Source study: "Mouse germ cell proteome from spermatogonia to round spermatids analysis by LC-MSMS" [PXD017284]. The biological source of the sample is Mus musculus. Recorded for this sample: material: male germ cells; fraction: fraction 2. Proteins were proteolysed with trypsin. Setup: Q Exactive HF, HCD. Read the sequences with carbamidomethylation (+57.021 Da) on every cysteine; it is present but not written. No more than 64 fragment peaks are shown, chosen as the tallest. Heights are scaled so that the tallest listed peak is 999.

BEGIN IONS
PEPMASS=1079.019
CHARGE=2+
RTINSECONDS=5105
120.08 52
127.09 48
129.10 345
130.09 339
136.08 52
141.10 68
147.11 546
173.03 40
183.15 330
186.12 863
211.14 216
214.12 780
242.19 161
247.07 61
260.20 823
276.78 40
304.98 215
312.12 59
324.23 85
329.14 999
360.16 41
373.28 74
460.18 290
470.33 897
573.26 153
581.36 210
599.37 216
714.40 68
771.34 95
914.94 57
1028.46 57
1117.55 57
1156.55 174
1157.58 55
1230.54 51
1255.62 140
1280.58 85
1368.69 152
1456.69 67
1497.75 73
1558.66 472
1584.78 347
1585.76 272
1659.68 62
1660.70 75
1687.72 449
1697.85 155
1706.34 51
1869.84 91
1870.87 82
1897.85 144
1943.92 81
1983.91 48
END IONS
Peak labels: [(147.11, "y1"), (260.20, "y2"), (373.28, "y3"), (470.33, "y4"), (599.37, "y5"), (714.40, "y6"), (1156.55, "y9"), (1255.62, "y10"), (1368.69, "y11"), (1497.75, "y12"), (1584.78, "y13"), (1697.85, "y14"), (914.94, "y15++"), (1943.92, "y16"), (214.12, "b2"), (329.14, "b3"), (460.18, "b4"), (573.26, "b5"), (1280.58, "b11"), (1558.66, "b13"), (1687.72, "b14"), (1897.85, "b16"), (129.10, "y1-H2O"), (130.09, "y1-NH3"), (242.19, "y2-H2O"), (581.36, "y5-H2O"), (312.12, "b3-NH3"), (771.34, "b7-H2O"), (186.12, "a2"), (1869.84, "a16"), (183.15, "PI-CO internal"), (211.14, "PI internal"), (247.07, "DM internal"), (324.23, "PIL internal"), (360.16, "DML internal"), (136.08, "Y immonium")]
Call: NVDMLSELVQEYDEPILK, carrying a sodium ion in place of a proton (+21.982 Da) at an undetermined site [highly likely]
Taxon: Mus musculus